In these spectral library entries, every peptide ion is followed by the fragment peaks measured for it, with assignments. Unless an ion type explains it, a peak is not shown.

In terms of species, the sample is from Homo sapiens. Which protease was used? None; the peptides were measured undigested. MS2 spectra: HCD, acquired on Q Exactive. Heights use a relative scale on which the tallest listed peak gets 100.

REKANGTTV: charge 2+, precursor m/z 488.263
<peaks>
productMz:219.134 | abundance:100 | label:y2
productMz:420.720 | abundance:81 | label:b8-H2O²⁺
productMz:479.261 | abundance:67 | label:precursor-H2O²⁺
productMz:757.394 | abundance:51 | label:b7
productMz:479.756 | abundance:50 | label:precursor-NH3²⁺
productMz:72.082 | abundance:40 | label:Imm-V
productMz:370.196 | abundance:39 | label:b7-H2O²⁺
productMz:74.061 | abundance:35 | label:Imm-T
productMz:739.384 | abundance:34 | label:b7-H2O
productMz:421.215 | abundance:33 | label:b8-NH3²⁺
productMz:429.727 | abundance:33 | label:b8²⁺
productMz:84.081 | abundance:26 | label:Imm-K-NH3
productMz:370.692 | abundance:24 | label:b7-NH3²⁺
productMz:656.349 | abundance:23 | label:b6
productMz:599.328 | abundance:22 | label:b5
productMz:84.045 | abundance:20 | label:Imm-E-H2O
productMz:118.086 | abundance:19 | label:y1
productMz:201.124 | abundance:19 | label:y2-H2O
productMz:740.378 | abundance:18 | label:b7-NH3
productMz:485.282 | abundance:17 | label:b4
productMz:729.397 | abundance:16 | label:a7
productMz:203.103 | abundance:16 | label:TT internal
</peaks>
Chance of being right: 99%

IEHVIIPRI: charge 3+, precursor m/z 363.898
<peaks>
productMz:86.097 | abundance:100 | label:Imm-L/I
productMz:385.256 | abundance:59 | label:y3
productMz:479.261 | abundance:23 | label:b4
productMz:380.192 | abundance:16 | label:b3
productMz:498.340 | abundance:16 | label:y4
productMz:592.344 | abundance:14 | label:b5
productMz:611.424 | abundance:14 | label:y5
productMz:710.491 | abundance:11 | label:y6
</peaks>
Chance of being right: 99%

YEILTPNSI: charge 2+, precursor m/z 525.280
<peaks>
productMz:86.097 | abundance:100 | label:Imm-L/I
productMz:293.113 | abundance:70 | label:b2
productMz:136.076 | abundance:39 | label:Imm-Y
productMz:265.118 | abundance:39 | label:a2
productMz:132.102 | abundance:36 | label:y1
productMz:430.230 | abundance:35 | label:y4
productMz:212.103 | abundance:30 | label:PN internal
productMz:219.134 | abundance:28 | label:y2
productMz:406.197 | abundance:24 | label:b3
productMz:413.202 | abundance:23 | label:y4-NH3
productMz:412.219 | abundance:19 | label:y4-H2O
productMz:299.135 | abundance:14 | label:PNS internal
productMz:201.124 | abundance:14 | label:y2-H2O
productMz:531.278 | abundance:12 | label:y5
productMz:74.061 | abundance:12 | label:Imm-T
productMz:620.329 | abundance:10 | label:b5
productMz:215.139 | abundance:9 | label:LT internal
productMz:102.055 | abundance:8 | label:Imm-E
productMz:602.318 | abundance:7 | label:b5-H2O
productMz:519.281 | abundance:7 | label:b4
productMz:513.265 | abundance:7 | label:y5-H2O
productMz:243.134 | abundance:7 | label:EI internal
productMz:87.056 | abundance:6 | label:Imm-N
productMz:514.254 | abundance:6 | label:y5-NH3
</peaks>
Chance of being right: 99%